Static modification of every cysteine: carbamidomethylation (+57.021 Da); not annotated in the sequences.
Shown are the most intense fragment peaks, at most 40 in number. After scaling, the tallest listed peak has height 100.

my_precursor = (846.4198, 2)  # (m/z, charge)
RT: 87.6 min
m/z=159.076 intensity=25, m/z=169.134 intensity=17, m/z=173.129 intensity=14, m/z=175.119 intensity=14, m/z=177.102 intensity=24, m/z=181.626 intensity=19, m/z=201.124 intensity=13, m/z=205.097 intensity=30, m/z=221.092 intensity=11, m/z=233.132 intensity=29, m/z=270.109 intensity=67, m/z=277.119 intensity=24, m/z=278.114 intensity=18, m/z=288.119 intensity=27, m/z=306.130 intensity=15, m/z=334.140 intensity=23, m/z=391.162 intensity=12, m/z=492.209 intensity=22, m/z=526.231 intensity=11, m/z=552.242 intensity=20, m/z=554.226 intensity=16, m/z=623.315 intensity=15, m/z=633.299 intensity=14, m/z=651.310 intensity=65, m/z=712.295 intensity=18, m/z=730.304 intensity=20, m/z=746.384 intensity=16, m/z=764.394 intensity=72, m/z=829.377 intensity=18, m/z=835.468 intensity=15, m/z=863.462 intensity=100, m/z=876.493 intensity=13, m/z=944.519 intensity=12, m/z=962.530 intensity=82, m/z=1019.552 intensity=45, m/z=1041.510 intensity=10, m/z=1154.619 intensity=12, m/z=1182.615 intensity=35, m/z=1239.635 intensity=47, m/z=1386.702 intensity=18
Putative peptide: ELDHGVLVVGYGFEGT, 0.99
Modifications: none
Elemental formula: C77H114N18O25
Calculated monoisotopic mass: 1690.8203 Da
Share of listed intensity explained: 79%
Bonds covered: 9 of 15
Organism: Cricetulus griseus
Peak identities: y3 (306.130); y7 (730.304); y8 (829.377); b5 (552.242); b6 (651.310); b7 (764.394); b8 (863.462); b9 (962.530); b10 (1019.552); b11 (1182.615); b12 (1239.635); b13 (1386.702); y2-H2O (159.076); y3-H2O (288.119); y5-H2O (492.209); y7-H2O (712.295); b6-H2O (633.299); b7-H2O (746.384); b9-H2O (944.519); a6 (623.315); a8 (835.468); a11 (1154.619); int. GF-CO (177.102); int. GF (205.097); int. GY (221.092); int. FE (277.119); int. GYG (278.114); int. GFE (334.140); int. GFEG (391.162)

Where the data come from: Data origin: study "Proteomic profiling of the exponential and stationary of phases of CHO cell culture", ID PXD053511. The sample material stems from Cricetulus griseus. The sample: strain: CHO-K1GS (non-antibody producing); material: cell pellet; medium: CD FortiCHO with 4 mM L-glutamine; treatment: cycloheximide before harvest; dose: 100 µg/ml for 5 min; time: 96 h (exponential phase). The digest was prepared with trypsin. Fragmentation was carried out by HCD, with Orbitrap Eclipse as the instrument.